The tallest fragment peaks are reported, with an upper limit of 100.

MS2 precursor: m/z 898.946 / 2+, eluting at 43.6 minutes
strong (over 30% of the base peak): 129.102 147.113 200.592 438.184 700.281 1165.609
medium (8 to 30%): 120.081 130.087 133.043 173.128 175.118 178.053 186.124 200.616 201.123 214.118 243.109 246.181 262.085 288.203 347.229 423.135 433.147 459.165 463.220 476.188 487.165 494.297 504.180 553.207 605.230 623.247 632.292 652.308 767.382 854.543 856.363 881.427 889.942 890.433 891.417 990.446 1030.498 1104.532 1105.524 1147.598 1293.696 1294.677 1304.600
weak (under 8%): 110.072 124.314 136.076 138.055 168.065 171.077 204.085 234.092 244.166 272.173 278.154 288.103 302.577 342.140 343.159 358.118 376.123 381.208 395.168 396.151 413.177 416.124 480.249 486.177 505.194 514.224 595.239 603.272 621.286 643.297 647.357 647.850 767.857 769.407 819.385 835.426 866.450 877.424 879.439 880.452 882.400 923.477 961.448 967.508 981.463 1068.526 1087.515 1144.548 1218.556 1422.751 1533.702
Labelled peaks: immonium F at 120.081 | y1-H2O at 129.102 | y1-NH3 at 130.087 | a1 at 133.043 | y1 at 147.113 | int. TV-CO at 173.128 | int. TV at 201.123 | a2 at 234.092 | int. NGA at 243.109 | y2 at 246.181 | b2 at 262.085 | y3 at 347.229 | b3-H2O at 358.118 | b3 at 376.123 | b4-NH3 at 416.124 | b4 at 433.147 | a5 at 476.188 | b5-H2O at 486.177 | b5-NH3 at 487.165 | y4 at 494.297 | b5 at 504.180 | b6 at 632.292 | b13-H2O 2+ at 643.297 | y12 2+ at 647.357 | b13 2+ at 652.308 | y7 at 767.382 | b15-NH3 2+ at 767.857 | y8 at 866.450 | p-H2O 2+ at 889.942 | p-NH3 2+ at 890.433 | y9 at 967.508 | b10 at 1030.498 | b11 at 1087.515 | y11-H2O at 1147.598 | y11 at 1165.609 | y12 at 1293.696 | b15-H2O at 1533.702
Rank 1: C(+57.02)TNGAKPTTVGSEFTVK
How sure: confident
Alternative assignments: none found
PTMs: carbamidomethylation on C1; Chemical formula: C76H125N21O27S; Protein match: Apolipophorin (GEV33_014302, A0A8J6LD42); Residues: 3037-3053; Organism: Tenebrio molitor

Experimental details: Biological source: Tenebrio molitor. Conditions of this sample: material: ovary; time: 1 days post-eclosion. Enzyme used for proteolysis: trypsin. MS instrument: Q Exactive HF | fragmentation: HCD.